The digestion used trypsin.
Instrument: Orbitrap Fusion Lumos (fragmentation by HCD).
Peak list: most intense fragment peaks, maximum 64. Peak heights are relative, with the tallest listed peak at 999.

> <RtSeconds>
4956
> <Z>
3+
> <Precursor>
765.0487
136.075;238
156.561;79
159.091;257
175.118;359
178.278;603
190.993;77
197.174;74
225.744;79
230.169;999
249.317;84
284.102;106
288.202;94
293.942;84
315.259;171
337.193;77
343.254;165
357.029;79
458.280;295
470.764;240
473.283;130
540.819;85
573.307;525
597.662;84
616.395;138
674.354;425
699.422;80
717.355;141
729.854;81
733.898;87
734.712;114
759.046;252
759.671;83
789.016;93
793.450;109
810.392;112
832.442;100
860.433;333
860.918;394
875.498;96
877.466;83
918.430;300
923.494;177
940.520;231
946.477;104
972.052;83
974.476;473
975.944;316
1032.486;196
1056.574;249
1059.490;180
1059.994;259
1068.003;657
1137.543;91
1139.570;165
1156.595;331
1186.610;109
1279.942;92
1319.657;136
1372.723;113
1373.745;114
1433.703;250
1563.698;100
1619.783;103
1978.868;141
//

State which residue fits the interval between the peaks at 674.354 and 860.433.
The interval measures 186.079 and matches tryptophan (W), residue mass 186.079.

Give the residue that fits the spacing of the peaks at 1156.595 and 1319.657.
The gap comes to 163.062. The residue that fits is tyrosine (Y), residue mass 163.063.

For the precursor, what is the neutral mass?
(m/z − 1.00728) × 3 = 2292.124 Da.

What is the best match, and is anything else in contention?
(+229.16)-LDDTWNYSEFC(+57.02)TK(+229.16)R
Confidence: almost certain, 99%

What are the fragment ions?
mz,ion
175.12,y1
793.45,y4
940.52,y5
470.76,y5++
1156.60,y7
1319.66,y8
1433.70,y9
717.36,y9++
1619.78,y10
810.39,y10++
860.92,y11++
918.43,y12++
975.94,y13++
343.25,b1
458.28,b2
573.31,b3
674.35,b4
860.43,b5
974.48,b6
1137.54,b7
616.40,y3-NH3
923.49,y5-NH3
1139.57,y7-NH3
315.26,a1
832.44,a5
946.48,a6
759.05,precursor-H2O+++
136.08,Imm-Y
159.09,Imm-W
230.17,tag ion

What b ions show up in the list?
b1, b2, b3, b4, b5, b6 and b7.

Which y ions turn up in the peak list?
y1, y4, y5, y7, y8, y9, y10, y11, y12 and y13.

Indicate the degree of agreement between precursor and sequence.
Error in ppm: -0.3 (calculated m/z 765.0490).

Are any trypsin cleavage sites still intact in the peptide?
1 in total, after K13.